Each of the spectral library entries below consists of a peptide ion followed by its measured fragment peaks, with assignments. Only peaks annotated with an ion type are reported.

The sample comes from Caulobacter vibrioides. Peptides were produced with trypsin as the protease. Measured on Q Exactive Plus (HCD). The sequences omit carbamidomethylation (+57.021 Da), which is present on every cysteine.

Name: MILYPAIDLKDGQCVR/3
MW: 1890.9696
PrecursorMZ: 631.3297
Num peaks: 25
136.076 14 Imm-Y
141.102 9 int PA-CO
169.097 21 int PA
175.119 6 y1
199.180 3 int IL-CO
217.137 100 a2
227.176 3 int IL
245.131 35 b2
282.181 4 int PAI
332.161 3 int YPA
358.216 12 b3
397.208 20 int PAID
488.254 4 y8++
545.770 6 y9++
602.312 10 y10++
619.301 16 y5
637.832 12 y11++
686.356 75 y12++
734.328 20 y6
767.885 17 y13++
824.426 5 y14++
862.420 15 y7
975.499 10 y8
1090.530 19 y9
1203.627 4 y10
Confidence: secure